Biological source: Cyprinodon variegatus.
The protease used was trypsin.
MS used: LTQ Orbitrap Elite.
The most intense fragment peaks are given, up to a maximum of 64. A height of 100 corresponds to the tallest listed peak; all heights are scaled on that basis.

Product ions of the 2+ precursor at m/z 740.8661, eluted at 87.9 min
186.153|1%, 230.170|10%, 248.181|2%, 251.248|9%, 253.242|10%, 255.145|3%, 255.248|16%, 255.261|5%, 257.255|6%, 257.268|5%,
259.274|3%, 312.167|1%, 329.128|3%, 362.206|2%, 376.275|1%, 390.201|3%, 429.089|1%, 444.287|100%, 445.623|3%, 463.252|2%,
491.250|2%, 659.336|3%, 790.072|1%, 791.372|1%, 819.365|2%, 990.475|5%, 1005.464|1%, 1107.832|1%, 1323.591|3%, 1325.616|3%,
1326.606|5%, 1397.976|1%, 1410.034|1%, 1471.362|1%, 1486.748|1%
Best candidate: [+229.1629]-C[+57.0215]TPAC[+57.0215]VSFGPR, probable
Mods: a TMT 6/10/11-plex tag on the N-terminus, carbamidomethylation on C1 and carbamidomethylation on C5
Precursor error: +0.7 ppm
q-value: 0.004
Source protein: Heat shock protein 4b (A0A3Q2DAN5)
Location: 34-44
Organism: Cyprinodon variegatus
Precursor neutral mass: 1479.718 Da
Order taken from the database: P3-A4, V6-S7, F8-R11
Annotation:
y9: 990.475
b1: 390.201
b2: 491.250
b4: 659.336
b5: 819.365
b7: 1005.464
y2-17: 255.145
y3-17: 312.167
a1: 362.206
a2: 463.252
a5: 791.372
cleaved tag: 230.170